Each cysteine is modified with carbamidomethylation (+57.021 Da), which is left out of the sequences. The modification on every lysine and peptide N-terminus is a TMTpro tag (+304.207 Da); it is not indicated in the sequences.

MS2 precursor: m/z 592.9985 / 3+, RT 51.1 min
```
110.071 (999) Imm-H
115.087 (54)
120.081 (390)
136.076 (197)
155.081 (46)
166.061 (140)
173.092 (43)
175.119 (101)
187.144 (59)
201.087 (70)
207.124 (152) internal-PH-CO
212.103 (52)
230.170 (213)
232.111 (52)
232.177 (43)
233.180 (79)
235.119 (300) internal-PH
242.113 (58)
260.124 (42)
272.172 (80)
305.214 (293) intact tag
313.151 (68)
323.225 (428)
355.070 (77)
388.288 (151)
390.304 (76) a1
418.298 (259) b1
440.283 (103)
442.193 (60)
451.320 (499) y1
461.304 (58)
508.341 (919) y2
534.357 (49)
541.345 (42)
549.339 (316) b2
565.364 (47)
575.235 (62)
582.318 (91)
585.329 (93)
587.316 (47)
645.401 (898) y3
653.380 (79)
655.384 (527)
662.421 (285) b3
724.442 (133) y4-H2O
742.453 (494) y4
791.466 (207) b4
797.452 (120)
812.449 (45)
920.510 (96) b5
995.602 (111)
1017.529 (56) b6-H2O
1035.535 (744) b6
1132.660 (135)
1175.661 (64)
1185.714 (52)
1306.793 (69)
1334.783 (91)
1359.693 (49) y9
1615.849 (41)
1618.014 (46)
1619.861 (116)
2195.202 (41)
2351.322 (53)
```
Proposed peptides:
- LMLEEDPHGK	0.99
Calculated mass: 1775.9737 Da
Matched intensity: 59%
Protein match: Intercellular adhesion molecule 2 (Icam2, F7F7V6)
Protein positions: 67-76
Taxon: Rattus norvegicus
Order not shown by the fragments: none

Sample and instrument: The sample derives from Rattus norvegicus. Sample details: material: hippocampus; time: young adult (8 weeks old at start); tmt mix: ethanol gavage and water gavage rats; fraction: 24. For digestion, trypsin was used. Mass spectrometer used: Q Exactive HF.